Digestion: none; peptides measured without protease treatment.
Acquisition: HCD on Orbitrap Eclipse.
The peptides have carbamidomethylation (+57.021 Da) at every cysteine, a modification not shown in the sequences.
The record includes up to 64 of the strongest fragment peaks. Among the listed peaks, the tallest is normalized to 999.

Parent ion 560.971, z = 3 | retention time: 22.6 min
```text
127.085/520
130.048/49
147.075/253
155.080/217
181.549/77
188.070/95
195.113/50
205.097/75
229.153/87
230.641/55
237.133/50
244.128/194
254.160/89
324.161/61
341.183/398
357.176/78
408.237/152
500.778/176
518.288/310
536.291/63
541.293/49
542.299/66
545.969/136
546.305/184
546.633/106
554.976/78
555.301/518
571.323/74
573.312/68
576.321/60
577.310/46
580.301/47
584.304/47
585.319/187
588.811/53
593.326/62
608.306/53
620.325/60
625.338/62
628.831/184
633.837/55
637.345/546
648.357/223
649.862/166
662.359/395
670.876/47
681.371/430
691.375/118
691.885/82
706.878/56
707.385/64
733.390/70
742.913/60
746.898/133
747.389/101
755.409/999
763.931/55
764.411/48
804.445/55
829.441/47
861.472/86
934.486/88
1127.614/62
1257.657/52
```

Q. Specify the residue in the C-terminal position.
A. It is glutamine (Q).

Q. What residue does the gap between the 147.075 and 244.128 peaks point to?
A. The peaks are 97.053 apart, matching proline (P) with residue mass 97.053.

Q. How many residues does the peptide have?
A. Length: 16 residues.

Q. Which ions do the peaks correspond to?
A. 147.075 y1, 244.128 y2, 341.183 y3, 584.304 y5, 681.371 y6, 588.811 y11++, 637.345 y12++, 763.931 y14++, 155.080 b2, 408.237 b4, 500.778 b10++, 670.876 b13++, 130.048 y1-NH3, 324.161 y3-NH3, 934.486 y9-NH3, 580.301 y11-NH3++, 628.831 y12-NH3++, 706.878 y13-NH3++, 755.409 y14-NH3++, 585.319 b6-NH3, 662.359 b13-NH3++, 127.085 a2, 554.976 precursor-H2O+++, 555.301 precursor-NH3+++, 195.113 internal PP, 254.160 internal PR, 707.385 y13-NH3++ isotope

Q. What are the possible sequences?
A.
  GPPRPPQGGRPSRPPQ (0.99)

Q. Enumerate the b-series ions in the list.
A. b2, b4, b10 and b13.

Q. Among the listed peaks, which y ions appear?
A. y1, y2, y3, y5, y6, y11, y12 and y14.